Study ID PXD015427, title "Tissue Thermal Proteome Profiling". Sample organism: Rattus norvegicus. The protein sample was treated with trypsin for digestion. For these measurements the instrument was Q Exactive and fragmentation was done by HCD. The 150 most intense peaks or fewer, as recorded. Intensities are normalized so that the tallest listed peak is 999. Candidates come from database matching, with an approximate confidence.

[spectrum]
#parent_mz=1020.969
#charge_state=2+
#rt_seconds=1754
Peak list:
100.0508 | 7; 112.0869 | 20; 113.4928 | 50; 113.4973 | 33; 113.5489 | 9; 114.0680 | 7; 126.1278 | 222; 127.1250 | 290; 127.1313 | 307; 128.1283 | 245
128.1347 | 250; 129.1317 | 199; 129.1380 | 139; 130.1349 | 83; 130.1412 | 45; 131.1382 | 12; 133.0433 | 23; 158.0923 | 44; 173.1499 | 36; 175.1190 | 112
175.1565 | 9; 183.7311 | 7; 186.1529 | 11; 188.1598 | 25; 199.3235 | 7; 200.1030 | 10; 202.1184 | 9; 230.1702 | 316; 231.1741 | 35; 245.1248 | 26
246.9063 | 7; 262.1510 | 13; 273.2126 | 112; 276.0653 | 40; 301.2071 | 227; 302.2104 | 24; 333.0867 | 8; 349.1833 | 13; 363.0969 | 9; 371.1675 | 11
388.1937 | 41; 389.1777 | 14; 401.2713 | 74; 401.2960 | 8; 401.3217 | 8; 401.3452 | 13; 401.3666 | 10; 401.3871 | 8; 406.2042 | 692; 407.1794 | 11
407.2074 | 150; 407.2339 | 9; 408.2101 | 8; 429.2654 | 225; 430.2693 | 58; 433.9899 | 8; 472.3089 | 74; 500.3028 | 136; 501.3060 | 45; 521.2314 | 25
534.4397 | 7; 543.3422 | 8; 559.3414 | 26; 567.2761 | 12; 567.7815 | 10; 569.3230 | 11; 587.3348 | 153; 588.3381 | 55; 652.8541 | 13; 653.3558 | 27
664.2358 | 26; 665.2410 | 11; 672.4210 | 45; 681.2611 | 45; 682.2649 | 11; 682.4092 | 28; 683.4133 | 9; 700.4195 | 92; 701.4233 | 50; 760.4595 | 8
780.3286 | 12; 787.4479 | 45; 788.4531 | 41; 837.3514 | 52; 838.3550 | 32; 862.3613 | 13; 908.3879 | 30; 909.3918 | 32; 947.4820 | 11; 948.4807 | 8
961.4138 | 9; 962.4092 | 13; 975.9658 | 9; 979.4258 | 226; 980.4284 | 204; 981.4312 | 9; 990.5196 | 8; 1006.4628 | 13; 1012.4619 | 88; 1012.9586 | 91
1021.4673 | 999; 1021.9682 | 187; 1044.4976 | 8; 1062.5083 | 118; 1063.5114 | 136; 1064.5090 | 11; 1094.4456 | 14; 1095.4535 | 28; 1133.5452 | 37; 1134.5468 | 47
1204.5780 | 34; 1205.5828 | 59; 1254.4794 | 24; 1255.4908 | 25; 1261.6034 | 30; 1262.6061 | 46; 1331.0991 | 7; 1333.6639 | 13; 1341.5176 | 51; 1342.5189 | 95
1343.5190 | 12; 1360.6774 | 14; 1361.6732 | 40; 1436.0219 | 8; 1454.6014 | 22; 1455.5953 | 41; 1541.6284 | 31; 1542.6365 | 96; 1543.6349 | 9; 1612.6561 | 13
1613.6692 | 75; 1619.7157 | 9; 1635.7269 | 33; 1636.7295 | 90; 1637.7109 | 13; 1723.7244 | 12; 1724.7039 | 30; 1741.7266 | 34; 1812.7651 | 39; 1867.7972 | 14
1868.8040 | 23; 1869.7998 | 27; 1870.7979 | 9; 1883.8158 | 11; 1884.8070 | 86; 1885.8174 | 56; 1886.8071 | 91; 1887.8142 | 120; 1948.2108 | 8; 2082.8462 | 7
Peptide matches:
* [+229.1629]-AQASLSC[+57.0215]DAAGVC[+57.0215]DGSSR, probability 99%
Formula: C76[13C]4H134N25[15N]O32S2
Calculated monoisotopic mass: 2039.9203 Da
Matched intensity: 70%
Bonds covered: 17 of 17
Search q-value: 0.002
Specificity: one end was not made by the enzyme
Order taken from the database: none
Fragment annotation: 112.09 is imm(R-NH3); 126.13 is tag reporter; 127.13 is tag reporter; 127.13 is tag reporter; 128.13 is tag reporter; 128.13 is tag reporter; 129.13 is tag reporter; 129.14 is tag reporter; 130.13 is tag reporter; 130.14 is tag reporter; 131.14 is tag reporter; 133.04 is imm(C(cam)); 158.09 is y1-NH3; 175.12 is y1; 200.10 is QA internal; 230.17 is intact tag; 231.17 is intact tag M+1; 245.12 is y2-NH3; 262.15 is y2; 273.21 is a1; 276.07 is C[+57.0215]D internal; 301.21 is b1; 302.21 is b1 M+1; 333.09 is C[+57.0215]DG internal; 349.18 is y3; 363.10 is SC[+57.0215]D internal; 388.19 is y4-H2O; 389.18 is y4-NH3; 401.27 is a2; 406.20 is y4; 407.21 is y4 M+1; 408.21 is y4 M+2; 429.27 is b2; 430.27 is b2 M+1; 472.31 is a3; 500.30 is b3; 501.31 is b3 M+1; 521.23 is y5; 559.34 is a4; 569.32 is b4-H2O; 587.33 is b4; 588.34 is b4 M+1; 664.24 is y6-NH3; 665.24 is y6-NH3 M+1; 672.42 is a5; 681.26 is y6; 682.26 is y6 M+1; 682.41 is b5-H2O; 683.41 is b5-H2O M+1; 700.42 is b5; 701.42 is b5 M+1; 780.33 is y7; 787.45 is b6; 788.45 is b6 M+1; 837.35 is y8; 838.36 is y8 M+1; 862.36 is y17-NH3(2+); 908.39 is y9; 909.39 is y9 M+1; 947.48 is b7; 948.48 is b7 M+1; 961.41 is y10-H2O; 979.43 is y10; 980.43 is y10 M+1; 981.43 is y10 M+2; 1012.46 is parent-NH3(2+); 1012.96 is parent-NH3(2+) M+1; 1044.50 is b8-H2O; 1062.51 is b8; 1063.51 is b8 M+1; 1064.51 is b8 M+2; 1094.45 is y11; 1133.55 is b9; 1134.55 is b9 M+1; 1204.58 is b10; 1254.48 is y12; 1255.49 is y12 M+1; 1261.60 is b11; 1262.61 is b11 M+1; 1341.52 is y13; 1360.68 is b12; 1454.60 is y14; 1541.63 is y15; 1612.66 is y16; 1635.73 is b14